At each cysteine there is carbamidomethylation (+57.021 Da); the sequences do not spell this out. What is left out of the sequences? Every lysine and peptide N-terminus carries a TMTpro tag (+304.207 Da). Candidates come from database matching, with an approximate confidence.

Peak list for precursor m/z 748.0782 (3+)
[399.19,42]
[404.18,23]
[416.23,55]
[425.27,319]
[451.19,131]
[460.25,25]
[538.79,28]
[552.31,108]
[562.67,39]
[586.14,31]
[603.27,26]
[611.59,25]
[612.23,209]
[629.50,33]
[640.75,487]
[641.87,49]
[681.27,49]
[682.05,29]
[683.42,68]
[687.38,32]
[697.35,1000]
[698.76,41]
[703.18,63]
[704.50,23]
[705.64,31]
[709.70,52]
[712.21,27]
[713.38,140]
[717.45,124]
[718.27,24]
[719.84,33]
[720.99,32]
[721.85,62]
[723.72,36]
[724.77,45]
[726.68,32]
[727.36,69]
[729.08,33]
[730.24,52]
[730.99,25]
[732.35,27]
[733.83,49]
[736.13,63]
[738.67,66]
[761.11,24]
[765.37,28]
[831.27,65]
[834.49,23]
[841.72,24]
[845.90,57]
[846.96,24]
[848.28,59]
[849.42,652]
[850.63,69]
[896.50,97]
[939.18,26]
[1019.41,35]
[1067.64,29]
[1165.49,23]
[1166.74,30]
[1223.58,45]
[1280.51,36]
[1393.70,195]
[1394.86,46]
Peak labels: b11++ at 697.35, y5 at 849.42, b10++ at 640.75, y5++ at 425.27, b9++ at 612.23, b11 at 1393.70, y1 at 451.19, y11-H2O++ at 717.45, y2 at 552.31, b15++ at 896.50, b14++ at 845.90, y3 at 681.27, b11 13C at 1394.86, b9 at 1223.58, b10 at 1280.51, y7 at 1019.41, b7 at 1067.64, b1 at 404.18
Interpretation: VSGENEFGVGIPAETK - very high, 99%
Elemental formula: C87[13C]14H162N20[15N]4O32; Monoisotopic mass: 2241.2138 Da; Error: -0.5 ppm; Bond coverage: 8 of 15; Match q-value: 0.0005; Source protein: Titin (TTN, Q8WZ42); Residues: 27278-27293; Organism: Homo sapiens; Observed mass: 2241.213 Da; Residues whose order the peaks leave open: S2-F7, G8-V9, P12-A13

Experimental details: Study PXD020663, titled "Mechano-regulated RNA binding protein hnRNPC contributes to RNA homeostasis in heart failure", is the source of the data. Source organism: Homo sapiens. Proteins were cut into peptides with trypsin. Instrument and fragmentation method: Orbitrap Fusion Lumos, CID. Fragments were measured at unit resolution, so match them within 0.5 m/z.